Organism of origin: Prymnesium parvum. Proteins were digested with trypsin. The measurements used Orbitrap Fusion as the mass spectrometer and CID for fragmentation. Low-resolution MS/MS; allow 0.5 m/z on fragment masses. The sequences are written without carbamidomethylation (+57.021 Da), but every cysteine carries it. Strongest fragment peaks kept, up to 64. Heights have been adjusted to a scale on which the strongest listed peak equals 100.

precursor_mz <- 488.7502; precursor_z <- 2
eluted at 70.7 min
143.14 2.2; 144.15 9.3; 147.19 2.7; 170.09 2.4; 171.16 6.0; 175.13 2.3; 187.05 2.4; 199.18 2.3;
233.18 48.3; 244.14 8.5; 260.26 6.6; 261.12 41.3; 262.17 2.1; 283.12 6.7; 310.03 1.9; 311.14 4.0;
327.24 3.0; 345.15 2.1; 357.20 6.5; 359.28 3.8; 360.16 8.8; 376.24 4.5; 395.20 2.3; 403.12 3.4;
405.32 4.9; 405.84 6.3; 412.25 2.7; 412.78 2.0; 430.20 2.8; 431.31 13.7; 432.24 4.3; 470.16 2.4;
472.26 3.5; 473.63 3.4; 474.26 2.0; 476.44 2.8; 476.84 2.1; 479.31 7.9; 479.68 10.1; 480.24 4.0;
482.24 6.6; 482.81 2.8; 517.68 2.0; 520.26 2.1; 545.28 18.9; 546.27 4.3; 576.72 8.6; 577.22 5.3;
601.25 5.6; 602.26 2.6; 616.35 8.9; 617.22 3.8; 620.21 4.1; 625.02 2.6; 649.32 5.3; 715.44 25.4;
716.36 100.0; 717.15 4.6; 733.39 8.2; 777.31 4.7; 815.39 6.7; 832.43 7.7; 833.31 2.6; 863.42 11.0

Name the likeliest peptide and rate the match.
LFDEDLPK
Estimated confidence: 0.99

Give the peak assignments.
| m/z | ion |
|---|---|
| 147.19 | y1 |
| 233.18 | a2 |
| 244.14 | y2 |
| 261.12 | b2 |
| 357.20 | y3 |
| 376.24 | b3 |
| 472.26 | y4 |
| 479.68 | p-H2O 2+ |
| 601.25 | y5 |
| 620.21 | b5 |
| 715.44 | b6-H2O |
| 716.36 | y6 |
| 733.39 | b6 |
| 863.42 | y7 |